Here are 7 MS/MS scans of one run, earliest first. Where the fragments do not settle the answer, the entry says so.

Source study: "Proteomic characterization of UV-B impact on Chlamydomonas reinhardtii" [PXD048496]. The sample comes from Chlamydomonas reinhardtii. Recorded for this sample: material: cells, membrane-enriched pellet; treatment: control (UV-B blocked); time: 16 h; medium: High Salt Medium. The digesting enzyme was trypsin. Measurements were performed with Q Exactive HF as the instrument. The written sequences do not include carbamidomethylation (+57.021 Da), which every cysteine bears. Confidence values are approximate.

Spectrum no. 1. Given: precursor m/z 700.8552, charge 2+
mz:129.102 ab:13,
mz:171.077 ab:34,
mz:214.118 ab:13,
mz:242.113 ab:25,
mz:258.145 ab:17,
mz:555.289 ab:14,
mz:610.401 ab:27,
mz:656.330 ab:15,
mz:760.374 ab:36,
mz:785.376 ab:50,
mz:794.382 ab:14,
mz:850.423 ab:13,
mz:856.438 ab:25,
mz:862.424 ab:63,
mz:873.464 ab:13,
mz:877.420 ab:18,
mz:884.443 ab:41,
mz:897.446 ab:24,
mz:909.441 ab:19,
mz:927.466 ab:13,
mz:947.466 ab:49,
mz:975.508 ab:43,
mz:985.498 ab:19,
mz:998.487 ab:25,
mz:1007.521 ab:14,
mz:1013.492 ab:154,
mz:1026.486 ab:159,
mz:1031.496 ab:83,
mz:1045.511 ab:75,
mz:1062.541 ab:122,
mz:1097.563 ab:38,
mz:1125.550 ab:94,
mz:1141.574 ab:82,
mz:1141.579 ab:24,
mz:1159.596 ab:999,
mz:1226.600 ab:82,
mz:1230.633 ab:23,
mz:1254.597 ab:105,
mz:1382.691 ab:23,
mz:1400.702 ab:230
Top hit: [+27.9949]-AAAPSISRDEVEK - 75%
Precursor neutral mass: 1399.696 Da
Annotation:
mz:129.102 ab:13 (y1-H2O),
mz:171.077 ab:34 (b2),
mz:214.118 ab:13 (a3),
mz:242.113 ab:25 (b3),
mz:258.145 ab:17 (y2-H2O),
mz:555.289 ab:14 (?),
mz:610.401 ab:27 (?),
mz:656.330 ab:15 (?),
mz:760.374 ab:36 (?),
mz:785.376 ab:50 (?),
mz:794.382 ab:14 (?),
mz:850.423 ab:13 (?),
mz:856.438 ab:25 (?),
mz:862.424 ab:63 (y7),
mz:873.464 ab:13 (?),
mz:877.420 ab:18 (?),
mz:884.443 ab:41 (?),
mz:897.446 ab:24 (b9),
mz:909.441 ab:19 (?),
mz:927.466 ab:13 (?),
mz:947.466 ab:49 (?),
mz:975.508 ab:43 (y8),
mz:985.498 ab:19 (?),
mz:998.487 ab:25 (a10),
mz:1007.521 ab:14 (?),
mz:1013.492 ab:154 (?),
mz:1026.486 ab:159 (b10),
mz:1031.496 ab:83 (?),
mz:1045.511 ab:75 (y9-NH3),
mz:1062.541 ab:122 (y9),
mz:1097.563 ab:38 (a11),
mz:1125.550 ab:94 (b11),
mz:1141.574 ab:82 (?),
mz:1141.579 ab:24 (y10-H2O),
mz:1159.596 ab:999 (y10),
mz:1226.600 ab:82 (a12),
mz:1230.633 ab:23 (y11),
mz:1254.597 ab:105 (b12),
mz:1382.691 ab:23 (?),
mz:1400.702 ab:230 (parent)

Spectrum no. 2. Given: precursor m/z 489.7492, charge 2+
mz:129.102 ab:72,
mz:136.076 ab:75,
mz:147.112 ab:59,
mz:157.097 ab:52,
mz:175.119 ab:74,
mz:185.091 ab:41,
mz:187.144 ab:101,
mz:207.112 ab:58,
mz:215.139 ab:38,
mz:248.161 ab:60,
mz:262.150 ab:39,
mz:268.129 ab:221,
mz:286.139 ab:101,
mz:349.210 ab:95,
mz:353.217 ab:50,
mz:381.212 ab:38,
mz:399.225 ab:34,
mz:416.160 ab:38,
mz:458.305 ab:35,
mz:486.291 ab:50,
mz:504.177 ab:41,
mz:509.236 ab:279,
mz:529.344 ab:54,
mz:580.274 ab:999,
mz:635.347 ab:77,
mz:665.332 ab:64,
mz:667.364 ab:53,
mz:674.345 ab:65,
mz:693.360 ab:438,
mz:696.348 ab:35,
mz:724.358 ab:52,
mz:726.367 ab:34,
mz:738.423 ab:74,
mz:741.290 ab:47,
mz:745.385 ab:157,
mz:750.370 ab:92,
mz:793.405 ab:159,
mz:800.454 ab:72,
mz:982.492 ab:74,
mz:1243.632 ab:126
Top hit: [+27.9949]-GVTIACTTK - 85%
Calculated mass: 977.4852 Da; Precursor neutral mass: 977.484 Da
Annotation:
mz:129.102 ab:72 (y1-H2O),
mz:136.076 ab:75 (?),
mz:147.112 ab:59 (y1),
mz:157.097 ab:52 (a2),
mz:175.119 ab:74 (?),
mz:185.091 ab:41 (b2),
mz:187.144 ab:101 (internal-TI-CO),
mz:207.112 ab:58 (?),
mz:215.139 ab:38 (internal-TI),
mz:248.161 ab:60 (y2),
mz:262.150 ab:39 (?),
mz:268.129 ab:221 (b3-H2O),
mz:286.139 ab:101 (b3),
mz:349.210 ab:95 (y3),
mz:353.217 ab:50 (?),
mz:381.212 ab:38 (b4-H2O),
mz:399.225 ab:34 (b4),
mz:416.160 ab:38 (?),
mz:458.305 ab:35 (?),
mz:486.291 ab:50 (?),
mz:504.177 ab:41 (?),
mz:509.236 ab:279 (y4),
mz:529.344 ab:54 (?),
mz:580.274 ab:999 (y5),
mz:635.347 ab:77 (?),
mz:665.332 ab:64 (?),
mz:667.364 ab:53 (?),
mz:674.345 ab:65 (?),
mz:693.360 ab:438 (y6),
mz:696.348 ab:35 (?),
mz:724.358 ab:52 (?),
mz:726.367 ab:34 (?),
mz:738.423 ab:74 (?),
mz:741.290 ab:47 (?),
mz:745.385 ab:157 (?),
mz:750.370 ab:92 (?),
mz:793.405 ab:159 (?),
mz:800.454 ab:72 (?),
mz:982.492 ab:74 (?),
mz:1243.632 ab:126 (?)

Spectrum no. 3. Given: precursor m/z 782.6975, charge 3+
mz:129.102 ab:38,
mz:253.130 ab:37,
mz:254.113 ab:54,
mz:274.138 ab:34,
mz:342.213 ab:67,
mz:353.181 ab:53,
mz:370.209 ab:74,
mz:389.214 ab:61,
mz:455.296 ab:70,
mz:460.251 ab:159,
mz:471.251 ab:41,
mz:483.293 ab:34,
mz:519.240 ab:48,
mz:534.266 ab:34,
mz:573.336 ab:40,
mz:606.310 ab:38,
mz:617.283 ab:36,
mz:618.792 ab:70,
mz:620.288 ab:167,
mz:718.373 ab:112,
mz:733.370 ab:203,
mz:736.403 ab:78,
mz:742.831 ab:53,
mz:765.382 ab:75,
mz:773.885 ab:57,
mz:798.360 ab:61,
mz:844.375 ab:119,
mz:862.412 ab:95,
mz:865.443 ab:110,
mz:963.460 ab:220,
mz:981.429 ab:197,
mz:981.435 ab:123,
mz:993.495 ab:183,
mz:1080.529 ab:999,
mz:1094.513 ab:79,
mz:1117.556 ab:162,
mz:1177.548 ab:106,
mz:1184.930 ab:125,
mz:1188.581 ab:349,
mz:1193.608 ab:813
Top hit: [+27.9949]-DKGGLSEEHLAAM[+15.9949]TEITGDEAK - 35%
Precursor neutral mass: 2345.071 Da
Annotation:
mz:129.102 ab:38 (y1-H2O),
mz:253.130 ab:37 (?),
mz:254.113 ab:54 (b2-H2O),
mz:274.138 ab:34 (?),
mz:342.213 ab:67 (?),
mz:353.181 ab:53 (?),
mz:370.209 ab:74 (?),
mz:389.214 ab:61 (?),
mz:455.296 ab:70 (?),
mz:460.251 ab:159 (?),
mz:471.251 ab:41 (?),
mz:483.293 ab:34 (?),
mz:519.240 ab:48 (y5),
mz:534.266 ab:34 (?),
mz:573.336 ab:40 (?),
mz:606.310 ab:38 (?),
mz:617.283 ab:36 (?),
mz:618.792 ab:70 (b12 2+),
mz:620.288 ab:167 (y6),
mz:718.373 ab:112 (?),
mz:733.370 ab:203 (y7),
mz:736.403 ab:78 (?),
mz:742.831 ab:53 (b14 2+),
mz:765.382 ab:75 (?),
mz:773.885 ab:57 (?),
mz:798.360 ab:61 (b15-H2O 2+),
mz:844.375 ab:119 (b8),
mz:862.412 ab:95 (y8),
mz:865.443 ab:110 (?),
mz:963.460 ab:220 (y9),
mz:981.429 ab:197 (b9),
mz:981.435 ab:123 (?),
mz:993.495 ab:183 (?),
mz:1080.529 ab:999 (?),
mz:1094.513 ab:79 (b10),
mz:1117.556 ab:162 (?),
mz:1177.548 ab:106 (?),
mz:1184.930 ab:125 (?),
mz:1188.581 ab:349 (?),
mz:1193.608 ab:813 (?)

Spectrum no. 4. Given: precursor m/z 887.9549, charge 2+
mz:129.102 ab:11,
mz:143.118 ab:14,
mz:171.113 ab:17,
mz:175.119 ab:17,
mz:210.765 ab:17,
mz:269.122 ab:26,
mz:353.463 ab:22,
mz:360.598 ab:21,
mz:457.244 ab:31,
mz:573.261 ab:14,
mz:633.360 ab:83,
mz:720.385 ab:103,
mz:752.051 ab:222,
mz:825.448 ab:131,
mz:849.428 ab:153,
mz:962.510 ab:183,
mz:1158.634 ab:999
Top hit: GIANTCPVLESGTTNLK - 90%
Calculated mass: 1773.8931 Da; Precursor neutral mass: 1773.895 Da
Annotation:
mz:129.102 ab:11 (y1-H2O),
mz:143.118 ab:14 (a2),
mz:171.113 ab:17 (b2),
mz:175.119 ab:17 (?),
mz:210.765 ab:17 (?),
mz:269.122 ab:26 (?),
mz:353.463 ab:22 (?),
mz:360.598 ab:21 (?),
mz:457.244 ab:31 (b5),
mz:573.261 ab:14 (?),
mz:633.360 ab:83 (y6),
mz:720.385 ab:103 (y7),
mz:752.051 ab:222 (?),
mz:825.448 ab:131 (?),
mz:849.428 ab:153 (y8),
mz:962.510 ab:183 (y9),
mz:1158.634 ab:999 (y11)

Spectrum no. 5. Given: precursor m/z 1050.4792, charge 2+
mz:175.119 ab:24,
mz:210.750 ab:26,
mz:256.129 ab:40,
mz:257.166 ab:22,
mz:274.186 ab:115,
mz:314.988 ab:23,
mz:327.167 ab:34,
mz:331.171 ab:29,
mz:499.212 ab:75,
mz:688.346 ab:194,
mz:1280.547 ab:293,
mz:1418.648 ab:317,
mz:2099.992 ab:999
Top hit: [+27.9949]-GLGAGDLAHEGGFSDMPADVR - 35%
Precursor neutral mass: 2098.944 Da
Annotation:
mz:175.119 ab:24 (y1),
mz:210.750 ab:26 (?),
mz:256.129 ab:40 (b3),
mz:257.166 ab:22 (?),
mz:274.186 ab:115 (y2),
mz:314.988 ab:23 (?),
mz:327.167 ab:34 (b4),
mz:331.171 ab:29 (?),
mz:499.212 ab:75 (b6),
mz:688.346 ab:194 (y6),
mz:1280.547 ab:293 (y12),
mz:1418.648 ab:317 (?),
mz:2099.992 ab:999 (?)

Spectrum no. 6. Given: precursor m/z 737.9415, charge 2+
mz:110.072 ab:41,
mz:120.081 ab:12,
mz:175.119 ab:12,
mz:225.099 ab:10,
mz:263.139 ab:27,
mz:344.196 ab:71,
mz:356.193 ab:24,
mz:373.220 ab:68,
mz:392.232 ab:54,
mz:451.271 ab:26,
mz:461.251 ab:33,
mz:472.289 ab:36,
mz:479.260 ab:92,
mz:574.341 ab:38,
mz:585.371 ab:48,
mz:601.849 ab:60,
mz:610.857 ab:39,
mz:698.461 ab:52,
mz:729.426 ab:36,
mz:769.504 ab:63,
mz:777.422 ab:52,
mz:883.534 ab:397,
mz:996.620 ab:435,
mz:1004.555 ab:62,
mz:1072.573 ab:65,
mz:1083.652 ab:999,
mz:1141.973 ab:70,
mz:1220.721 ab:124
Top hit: [+27.9949]-ILHSINALLVPTR - 90%
Calculated mass: 1473.8667 Da; Precursor neutral mass: 1473.868 Da
Annotation:
mz:110.072 ab:41 (immonium H),
mz:120.081 ab:12 (?),
mz:175.119 ab:12 (y1),
mz:225.099 ab:10 (internal-HS),
mz:263.139 ab:27 (?),
mz:344.196 ab:71 (?),
mz:356.193 ab:24 (y3-NH3),
mz:373.220 ab:68 (y3),
mz:392.232 ab:54 (b3),
mz:451.271 ab:26 (?),
mz:461.251 ab:33 (b4-H2O),
mz:472.289 ab:36 (y4),
mz:479.260 ab:92 (b4),
mz:574.341 ab:38 (b5-H2O),
mz:585.371 ab:48 (y5),
mz:601.849 ab:60 (y11-H2O 2+),
mz:610.857 ab:39 (y11 2+),
mz:698.461 ab:52 (y6),
mz:729.426 ab:36 (parent-NH3 2+),
mz:769.504 ab:63 (y7),
mz:777.422 ab:52 (b7),
mz:883.534 ab:397 (y8),
mz:996.620 ab:435 (y9),
mz:1004.555 ab:62 (?),
mz:1072.573 ab:65 (?),
mz:1083.652 ab:999 (y10),
mz:1141.973 ab:70 (?),
mz:1220.721 ab:124 (y11)

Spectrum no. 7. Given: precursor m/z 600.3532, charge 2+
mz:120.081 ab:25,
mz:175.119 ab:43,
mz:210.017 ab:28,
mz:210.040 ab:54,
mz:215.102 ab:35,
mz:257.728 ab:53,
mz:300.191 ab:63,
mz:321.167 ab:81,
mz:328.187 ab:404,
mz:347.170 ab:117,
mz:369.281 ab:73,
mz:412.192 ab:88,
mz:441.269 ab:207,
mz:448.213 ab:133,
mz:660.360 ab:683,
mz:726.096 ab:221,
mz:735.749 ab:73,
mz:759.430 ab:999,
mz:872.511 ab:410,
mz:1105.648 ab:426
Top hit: [+27.9949]-SVLLVVLTGDR - 90%
Calculated mass: 1198.6921 Da; Precursor neutral mass: 1198.692 Da
Annotation:
mz:120.081 ab:25 (?),
mz:175.119 ab:43 (y1),
mz:210.017 ab:28 (?),
mz:210.040 ab:54 (?),
mz:215.102 ab:35 (b2),
mz:257.728 ab:53 (?),
mz:300.191 ab:63 (a3),
mz:321.167 ab:81 (?),
mz:328.187 ab:404 (b3),
mz:347.170 ab:117 (y3),
mz:369.281 ab:73 (?),
mz:412.192 ab:88 (?),
mz:441.269 ab:207 (b4),
mz:448.213 ab:133 (y4),
mz:660.360 ab:683 (y6),
mz:726.096 ab:221 (?),
mz:735.749 ab:73 (?),
mz:759.430 ab:999 (y7),
mz:872.511 ab:410 (y8),
mz:1105.648 ab:426 (?)